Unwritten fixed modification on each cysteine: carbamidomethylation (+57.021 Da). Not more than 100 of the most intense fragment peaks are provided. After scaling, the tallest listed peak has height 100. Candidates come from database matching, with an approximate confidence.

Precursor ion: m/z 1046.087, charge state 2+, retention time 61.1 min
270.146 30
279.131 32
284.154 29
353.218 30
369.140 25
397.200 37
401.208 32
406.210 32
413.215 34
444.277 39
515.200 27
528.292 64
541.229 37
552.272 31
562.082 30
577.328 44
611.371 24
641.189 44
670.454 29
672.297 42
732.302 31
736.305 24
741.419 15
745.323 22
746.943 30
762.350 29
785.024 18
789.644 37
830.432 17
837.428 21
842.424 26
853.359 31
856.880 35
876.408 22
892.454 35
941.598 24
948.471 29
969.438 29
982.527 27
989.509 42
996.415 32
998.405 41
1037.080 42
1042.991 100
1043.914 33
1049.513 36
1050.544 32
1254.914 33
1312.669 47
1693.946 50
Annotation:
444.277,y4
670.454,y6 +II
941.598,y9 +SAL
1693.946,y15
837.428,b7
528.292,b5-NH3
1037.080,precursor-H2O++
Likeliest peptide: QVGIFYEEALSALIISPLK
Certainty: 0.90
Modifications: none; Monoisotopic mass: 2090.1663 Da; Cleavages seen: 5 of 18; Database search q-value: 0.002; Protein: Vacuolar-sorting protein BRO1 (BRO1, F4HXZ1); Position in protein: 222-240; Organism: Arabidopsis thaliana; Neutral mass: 2090.159 Da

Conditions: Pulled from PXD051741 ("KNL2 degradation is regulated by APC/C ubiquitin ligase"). Sample organism: Arabidopsis thaliana. Sample conditions: extract: IgG bead affinity purification, in-gel tryptic digest. The peptides come from proteins digested with trypsin. Analysis was carried out on maXis.